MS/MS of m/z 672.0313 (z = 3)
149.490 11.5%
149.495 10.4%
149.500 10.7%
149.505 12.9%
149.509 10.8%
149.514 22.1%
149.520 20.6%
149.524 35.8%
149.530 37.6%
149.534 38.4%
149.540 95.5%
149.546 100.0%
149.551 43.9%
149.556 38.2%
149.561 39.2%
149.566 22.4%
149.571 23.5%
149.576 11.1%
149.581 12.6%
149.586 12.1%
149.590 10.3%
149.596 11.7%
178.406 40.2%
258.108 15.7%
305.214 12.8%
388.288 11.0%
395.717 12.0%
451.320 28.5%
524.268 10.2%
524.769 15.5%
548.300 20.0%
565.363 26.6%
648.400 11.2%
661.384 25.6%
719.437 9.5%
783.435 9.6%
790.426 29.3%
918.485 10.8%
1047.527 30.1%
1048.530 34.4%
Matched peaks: 305.214 is intact tag, 451.320 is y1, 548.300 is b2, 565.363 is y2, 648.400 is y3-CH4SO, 661.384 is b3, 719.437 is y4-CH4SO, 783.435 is y4, 790.426 is b4, 918.485 is b5, 1047.527 is b6, 1048.530 is b6 13C
Putative peptide: [TMTpro]-ENLEQEIAAM[Oxidation]NK[TMTpro], confident, 99%
Mods: a TMTpro tag on the N-terminus, oxidation on M10 and a TMTpro tag on K12; Chemical formula: C73[13C]14H146N18[15N]4O29S; Calculated mass: 2013.0698 Da; Precursor mass error: +1.1 ppm; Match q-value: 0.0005; Source protein: Mitofusin-2 (MFN2, O95140); Protein positions: 708-719; Residues the ladder does not order: E1-N2, I7-A8, A9-M10

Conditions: In terms of species, the sample is from Homo sapiens. Sample details: strain: HCT116; material: cell lysate; extract: soluble fraction after 48-58 °C heat gradient; multiplexed treatments: water control, O-acetyl-ADP-ribose, ADP-ribose, nicotinamide, NAD, AMP (1 mM each). Digestion of the proteins employed trypsin. The instrument in this experiment was Orbitrap Fusion Lumos; ions were fragmented by HCD.